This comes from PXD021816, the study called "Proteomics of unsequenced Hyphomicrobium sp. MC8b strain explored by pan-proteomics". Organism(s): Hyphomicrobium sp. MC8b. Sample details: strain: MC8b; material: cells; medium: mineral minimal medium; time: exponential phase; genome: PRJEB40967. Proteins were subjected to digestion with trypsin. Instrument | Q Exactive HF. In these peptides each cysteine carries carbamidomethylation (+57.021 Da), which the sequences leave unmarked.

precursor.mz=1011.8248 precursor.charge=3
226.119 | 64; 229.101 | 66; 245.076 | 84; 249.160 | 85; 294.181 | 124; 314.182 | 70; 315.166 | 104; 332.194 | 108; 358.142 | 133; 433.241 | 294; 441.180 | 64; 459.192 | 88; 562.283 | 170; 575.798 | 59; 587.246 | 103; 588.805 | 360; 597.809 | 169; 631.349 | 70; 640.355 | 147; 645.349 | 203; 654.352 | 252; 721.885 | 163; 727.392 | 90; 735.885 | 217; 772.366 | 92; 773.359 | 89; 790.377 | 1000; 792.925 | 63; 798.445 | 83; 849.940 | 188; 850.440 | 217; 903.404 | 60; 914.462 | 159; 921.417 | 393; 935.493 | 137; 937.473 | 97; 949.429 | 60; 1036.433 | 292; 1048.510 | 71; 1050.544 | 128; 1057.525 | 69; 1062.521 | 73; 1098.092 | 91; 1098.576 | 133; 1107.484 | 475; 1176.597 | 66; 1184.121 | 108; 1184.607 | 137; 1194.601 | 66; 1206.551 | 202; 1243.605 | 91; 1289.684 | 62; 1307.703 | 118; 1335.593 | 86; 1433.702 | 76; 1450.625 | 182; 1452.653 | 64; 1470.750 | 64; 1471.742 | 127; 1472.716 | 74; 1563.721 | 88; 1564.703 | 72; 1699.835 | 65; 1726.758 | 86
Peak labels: 332.19 (y3 +QGK) | 433.24 (y4 +T) | 562.28 (y5 +E) | 790.38 (y7 +PM) | 921.42 (y8 +M) | 1036.43 (y9 +D) | 1107.48 (y10 +A) | 1206.55 (y11 +V) | 1335.59 (y12 +E) | 1450.63 (y13 +D) | 1563.72 (y14 +I) | 1726.76 (y15 +Y) | 727.39 (b7) | 798.45 (b8 +A) | 935.49 (b9 +H) | 1194.60 (b12 +TGT) | 597.81 (b12++) | 1307.70 (b13 +L) | 654.35 (b13++) | 1470.75 (b14 +Y) | 735.89 (b14++) | 849.94 (b16++ +ID) | 914.46 (b17++ +E) | 314.18 (y3-H2O) | 315.17 (y3-NH3) | 772.37 (y7-H2O) | 773.36 (y7-NH3) | 903.40 (y8-H2O) | 1176.60 (b12-H2O) | 588.81 (b12-H2O++) | 1289.68 (b13-H2O) | 645.35 (b13-H2O++) | 1048.51 (b20-NH3++) | 229.10 (internal-MP) | 245.08 (internal-DE) | 358.14 (internal-PME) | 459.19 (internal-PMET) | 587.25 (internal-PMETQ) | 850.44 (b16++ isotope)
Proposed peptides:
* KVGALEEAHTGTLYIDEVADMPMETQGK (prob. 99%)
PTMs: none | Elemental formula: C130H209N33O46S2 | Mass error: +1.8 ppm | Intensity explained: 75% | Bond coverage: 16 of 27 | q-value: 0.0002 | Precursor neutral mass: 3032.453 Da | Stretches of unproven order: K1-E7, T10-T12, P22-M23, Q26-K28